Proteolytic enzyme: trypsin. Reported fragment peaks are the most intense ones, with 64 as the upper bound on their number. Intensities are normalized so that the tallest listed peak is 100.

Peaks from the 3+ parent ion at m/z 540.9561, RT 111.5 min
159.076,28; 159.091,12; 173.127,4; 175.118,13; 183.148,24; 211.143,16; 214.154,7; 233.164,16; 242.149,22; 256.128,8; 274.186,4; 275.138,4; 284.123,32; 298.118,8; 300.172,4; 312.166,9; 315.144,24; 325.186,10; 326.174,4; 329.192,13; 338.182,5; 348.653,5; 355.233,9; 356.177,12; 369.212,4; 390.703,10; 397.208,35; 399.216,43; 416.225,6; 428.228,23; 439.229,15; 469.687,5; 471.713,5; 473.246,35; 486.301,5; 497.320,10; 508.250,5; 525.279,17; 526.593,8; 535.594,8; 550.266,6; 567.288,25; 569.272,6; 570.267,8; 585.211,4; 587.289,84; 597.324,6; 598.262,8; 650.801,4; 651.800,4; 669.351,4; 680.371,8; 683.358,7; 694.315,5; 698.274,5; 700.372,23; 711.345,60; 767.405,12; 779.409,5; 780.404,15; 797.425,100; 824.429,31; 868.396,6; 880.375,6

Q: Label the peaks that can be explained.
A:
159.091 W immonium
175.118 y1
183.148 IP-CO internal
211.143 IP internal
214.154 QI-CO internal
242.149 QI internal
256.128 PE[+57.0215]-CO internal
284.123 PE[+57.0215] internal
298.118 b2-NH3
312.166 y3-NH3
315.144 b2
325.186 PLN internal
329.192 y3
390.703 y8-NH3^2+
397.208 IPE[+57.0215] internal
399.216 y8^2+
416.225 y4
428.228 b3
473.246 y5
508.250 b4-NH3
525.279 b4
569.272 y6-H2O
570.267 y6-NH3
587.289 y6
694.315 b5-NH3
700.372 y7
711.345 b5
779.409 y8-H2O
780.404 y8-NH3
797.425 y8
824.429 b6

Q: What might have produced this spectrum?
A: WQIPE[+57.0215]IPLNGSPGR (90%)

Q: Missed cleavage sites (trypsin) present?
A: No missed sites.

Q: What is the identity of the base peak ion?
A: The peak at m/z 797.425 is the ion y8, which here means the last 8 residues (PLNGSPGR), charge 1+.

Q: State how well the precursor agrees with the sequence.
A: The calculated m/z comes out at 540.9546, for an error of +2.8 ppm.